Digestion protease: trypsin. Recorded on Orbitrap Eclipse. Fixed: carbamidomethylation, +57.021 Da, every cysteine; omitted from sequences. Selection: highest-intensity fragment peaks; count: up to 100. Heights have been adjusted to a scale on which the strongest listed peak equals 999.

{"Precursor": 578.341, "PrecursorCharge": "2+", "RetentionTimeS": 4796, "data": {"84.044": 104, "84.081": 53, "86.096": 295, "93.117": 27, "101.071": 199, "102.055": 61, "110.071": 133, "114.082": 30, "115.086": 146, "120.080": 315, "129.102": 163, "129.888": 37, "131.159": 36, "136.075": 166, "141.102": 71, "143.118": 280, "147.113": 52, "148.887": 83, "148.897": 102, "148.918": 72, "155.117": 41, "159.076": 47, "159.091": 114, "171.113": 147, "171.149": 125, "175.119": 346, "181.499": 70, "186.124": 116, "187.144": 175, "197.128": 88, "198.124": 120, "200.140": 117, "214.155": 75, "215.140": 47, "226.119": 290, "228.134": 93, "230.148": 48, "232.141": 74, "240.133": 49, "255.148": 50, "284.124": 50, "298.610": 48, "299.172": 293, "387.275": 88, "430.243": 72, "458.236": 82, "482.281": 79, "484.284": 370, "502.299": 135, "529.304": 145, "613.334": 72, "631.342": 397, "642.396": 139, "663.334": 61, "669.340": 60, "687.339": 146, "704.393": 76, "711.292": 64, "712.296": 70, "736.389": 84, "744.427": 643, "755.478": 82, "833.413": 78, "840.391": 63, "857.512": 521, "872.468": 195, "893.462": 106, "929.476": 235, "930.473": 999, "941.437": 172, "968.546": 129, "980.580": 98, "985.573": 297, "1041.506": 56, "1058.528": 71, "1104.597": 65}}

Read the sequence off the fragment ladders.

The precursor appears at m/z 578.341 with charge 2+; its neutral mass is 1154.667 Da.

y ions in order from the C-terminus, measured from water plus a proton (19.018):
y1 175.119: +156.101 = R
y3 387.275: +212.156 = perhaps L/I + V (order unknown)
y4 502.299: +115.024 = D
y5 631.342: +129.043 = E
y6 744.427: +113.085 = L/I
y7 857.512: +113.085 = L/I
y8 985.573: +128.061 = Q
What is left from the last y ion to MH+: 170.10 = perhaps A + V, or G + L/I (order unknown)

b-ion ladder, read starting at the N-terminus, from a single proton (1.007):
b2 171.113: +170.106 = perhaps A + V, or G + L/I (order unknown)
b3 299.172: +128.059 = Q

What the steps support is [gap 170.106]QLLED[gap 212.156]R; they leave the rest open. L is written for L/I.

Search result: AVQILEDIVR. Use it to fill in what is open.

170.106 = AV (calculated 170.106)
212.156 = IV (calculated 212.152)
Peptide mass: 1154.666 Da (calculated).

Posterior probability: 99%
Peak assignments:
84.044,immonium E-H2O
86.096,immonium L/I
101.071,immonium Q
102.055,immonium E
143.118,a2
171.113,b2
175.119,y1
299.172,b3
387.275,y3
484.284,y4-H2O
502.299,y4
613.334,y5-H2O
631.342,y5
744.427,y6
857.512,y7
968.546,y8-NH3
985.573,y8